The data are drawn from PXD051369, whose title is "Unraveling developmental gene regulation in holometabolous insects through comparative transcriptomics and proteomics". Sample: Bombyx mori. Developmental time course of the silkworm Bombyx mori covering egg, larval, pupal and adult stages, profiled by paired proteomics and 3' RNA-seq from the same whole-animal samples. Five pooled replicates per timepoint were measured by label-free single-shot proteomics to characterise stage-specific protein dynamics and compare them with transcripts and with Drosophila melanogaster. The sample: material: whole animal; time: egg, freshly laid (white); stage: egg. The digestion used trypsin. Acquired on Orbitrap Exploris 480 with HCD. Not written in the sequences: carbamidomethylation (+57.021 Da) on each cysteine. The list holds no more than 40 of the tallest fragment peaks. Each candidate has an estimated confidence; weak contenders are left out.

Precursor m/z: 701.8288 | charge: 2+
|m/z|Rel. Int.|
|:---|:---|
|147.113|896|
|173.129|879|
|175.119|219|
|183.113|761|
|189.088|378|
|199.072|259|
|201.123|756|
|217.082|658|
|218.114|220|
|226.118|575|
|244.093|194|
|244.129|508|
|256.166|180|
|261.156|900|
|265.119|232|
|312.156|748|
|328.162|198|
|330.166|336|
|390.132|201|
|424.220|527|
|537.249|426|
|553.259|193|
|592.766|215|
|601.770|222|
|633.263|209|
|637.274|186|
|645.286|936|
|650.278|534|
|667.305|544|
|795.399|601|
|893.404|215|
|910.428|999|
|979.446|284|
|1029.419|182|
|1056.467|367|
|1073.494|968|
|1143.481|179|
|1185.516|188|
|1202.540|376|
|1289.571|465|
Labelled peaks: 147.11: y(1) +K, 261.16: y(2) +N, 424.22: y(3) +Y, 553.26: y(4) +E, 667.31: y(5) +N, 795.40: y(6) +K, 910.43: y(7) +D, 1073.49: y(8) +Y, 537.25: y(8)++, 1202.54: y(9) +E, 601.77: y(9)++, 1289.57: y(10) +S, 645.29: y(10)++, 201.12: b(2) +LS, 330.17: b(3) +E, 979.45: b(8), 244.13: y(2)-NH3, 650.28: y(5)-NH3, 893.40: y(7)-NH3, 1056.47: y(8)-NH3, 1185.52: y(9)-NH3, 592.77: y(9)-H2O++, 183.11: b(2)-H2O, 312.16: b(3)-H2O, 173.13: a(2), 189.09: internal-SE-CO, 199.07: internal-SE-H2O, 217.08: internal-SE, 244.09: internal-NE
Best match: LSEYDKNEYNK
P(correct): 0.99
Modified residues: none
Chemical formula: C61H91N15O23
Calculated mass: 1401.6412 Da
Explained intensity: 86%
Protein: Replication protein A subunit (BmRPA1, Q5TLD3)
Protein's organism: Bombyx mori
Residues whose order the peaks leave open: none